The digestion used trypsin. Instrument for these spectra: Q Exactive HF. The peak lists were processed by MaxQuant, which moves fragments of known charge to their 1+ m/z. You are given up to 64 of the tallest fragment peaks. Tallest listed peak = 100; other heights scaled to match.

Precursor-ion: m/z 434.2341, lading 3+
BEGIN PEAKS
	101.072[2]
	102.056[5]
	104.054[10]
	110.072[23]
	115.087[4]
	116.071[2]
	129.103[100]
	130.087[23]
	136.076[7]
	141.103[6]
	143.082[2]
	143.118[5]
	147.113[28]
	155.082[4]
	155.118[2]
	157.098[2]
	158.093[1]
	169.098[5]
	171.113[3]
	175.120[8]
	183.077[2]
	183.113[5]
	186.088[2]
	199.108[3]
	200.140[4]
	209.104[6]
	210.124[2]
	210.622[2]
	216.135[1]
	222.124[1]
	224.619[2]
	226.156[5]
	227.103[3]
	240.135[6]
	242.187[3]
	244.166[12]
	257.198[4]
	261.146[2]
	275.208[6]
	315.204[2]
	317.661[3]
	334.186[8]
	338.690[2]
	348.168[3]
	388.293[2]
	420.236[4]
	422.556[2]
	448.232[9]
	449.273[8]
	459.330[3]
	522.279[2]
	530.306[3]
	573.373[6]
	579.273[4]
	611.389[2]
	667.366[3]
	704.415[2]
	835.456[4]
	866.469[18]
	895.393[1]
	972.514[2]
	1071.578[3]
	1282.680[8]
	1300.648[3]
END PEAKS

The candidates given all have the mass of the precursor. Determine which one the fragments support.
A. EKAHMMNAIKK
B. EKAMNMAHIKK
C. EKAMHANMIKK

Selected: A, EKAHMMNAIKK.

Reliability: 0.99
Assigned peaks: 147.113 [y1]; 275.208 [y2]; 388.293 [y3]; 459.330 [y4]; 573.373 [y5]; 704.415 [y6]; 835.456 [y7]; 972.514 [y8]; 522.279 [y9(2+)]; 129.103 [y1-H2O]; 130.087 [y1-NH3]; 257.198 [y2-H2O]; 240.135 [b2-H2O]; 448.232 [b4-H2O]; 224.619 [b4-H2O(2+)]; 579.273 [b5-H2O]; 895.393 [b8-H2O]; 102.056 [a1]; 104.054 [immonium M]; 110.072 [immonium H]